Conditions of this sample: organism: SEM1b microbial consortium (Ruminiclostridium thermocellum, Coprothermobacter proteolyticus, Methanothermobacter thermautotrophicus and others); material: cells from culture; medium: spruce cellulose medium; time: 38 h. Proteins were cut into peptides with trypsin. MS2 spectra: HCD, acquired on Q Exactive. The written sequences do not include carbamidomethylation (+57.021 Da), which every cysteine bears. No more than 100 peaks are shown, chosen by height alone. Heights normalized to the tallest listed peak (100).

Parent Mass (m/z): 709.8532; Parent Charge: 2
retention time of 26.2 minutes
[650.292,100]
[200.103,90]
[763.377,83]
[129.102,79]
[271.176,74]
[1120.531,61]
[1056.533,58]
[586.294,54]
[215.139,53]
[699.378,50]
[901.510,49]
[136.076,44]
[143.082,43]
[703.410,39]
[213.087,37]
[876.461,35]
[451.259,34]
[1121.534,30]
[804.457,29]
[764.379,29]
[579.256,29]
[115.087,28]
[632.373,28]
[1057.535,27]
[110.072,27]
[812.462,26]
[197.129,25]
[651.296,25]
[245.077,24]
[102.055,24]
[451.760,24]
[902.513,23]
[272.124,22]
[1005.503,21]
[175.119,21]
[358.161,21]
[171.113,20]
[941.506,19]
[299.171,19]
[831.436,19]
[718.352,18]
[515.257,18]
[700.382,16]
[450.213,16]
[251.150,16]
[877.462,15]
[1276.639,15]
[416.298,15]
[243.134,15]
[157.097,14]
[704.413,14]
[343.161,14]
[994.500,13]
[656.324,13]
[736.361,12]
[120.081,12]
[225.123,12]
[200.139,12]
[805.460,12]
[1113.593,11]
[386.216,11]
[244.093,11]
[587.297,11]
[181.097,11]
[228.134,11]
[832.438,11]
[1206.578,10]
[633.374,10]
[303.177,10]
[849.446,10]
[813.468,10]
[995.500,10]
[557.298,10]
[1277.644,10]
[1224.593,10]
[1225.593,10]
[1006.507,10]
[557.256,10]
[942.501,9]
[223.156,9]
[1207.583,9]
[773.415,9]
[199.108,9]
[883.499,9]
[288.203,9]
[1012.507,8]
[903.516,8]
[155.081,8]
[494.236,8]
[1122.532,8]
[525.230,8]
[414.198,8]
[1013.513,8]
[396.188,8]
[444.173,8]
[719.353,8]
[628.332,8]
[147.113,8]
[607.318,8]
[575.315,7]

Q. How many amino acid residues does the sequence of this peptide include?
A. The peptide has 13 residues.

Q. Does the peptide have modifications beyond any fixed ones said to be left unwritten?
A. Yes, the peptide is modified: oxidation on M11.

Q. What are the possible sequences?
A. AAGVDELIAEM[+15.9949]QR - 99%

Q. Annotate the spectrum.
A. y1 = 175.119; y2 = 303.177; y3 = 450.213; y4 = 579.256; y5 = 650.292; y6 = 763.377; y7 = 876.461; y8 = 1005.503; y9 = 1120.531; b2 = 143.082; b3 = 200.103; b4 = 299.171; b5 = 414.198; b7 = 656.324; y3-CH4SO = 386.216; y4-CH4SO = 515.257; y5-CH4SO = 586.294; y6-CH4SO = 699.378; y7-CH4SO = 812.462; y8-CH4SO = 941.506; y9-CH4SO = 1056.533; b5-H2O = 396.188; b6-H2O = 525.230; a2 = 115.087; a4 = 271.176; a7 = 628.332; internal AGV = 228.134; internal GVD = 272.124; internal AGVD = 343.161; internal DEL = 358.161; imm. E = 102.055; y5-CH4SO 13C = 587.297; y5 13C = 651.296; y6-CH4SO 13C = 700.382; y6 13C = 764.379; y7-CH4SO 13C = 813.468; y7 13C = 877.462; y8-CH4SO 13C = 942.501; y8 13C = 1006.507; y9-CH4SO 13C = 1057.535; y9 13C = 1121.534; y9 13C2 = 1122.532

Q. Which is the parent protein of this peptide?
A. Extracellular solute-binding protein family 1 (Cst_c26520, L7VS50, Thermoclostridium stercorarium), residues 485 to 497.

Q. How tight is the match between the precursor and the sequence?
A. Since the calculated m/z is 709.8508, the error works out to +3.3 ppm.

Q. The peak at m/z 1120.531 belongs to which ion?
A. The signal at m/z 1120.531 is annotated y9: the last 9 residues (DELIAEMQR), charge 1+.

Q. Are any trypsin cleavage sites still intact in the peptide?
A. Zero missed sites.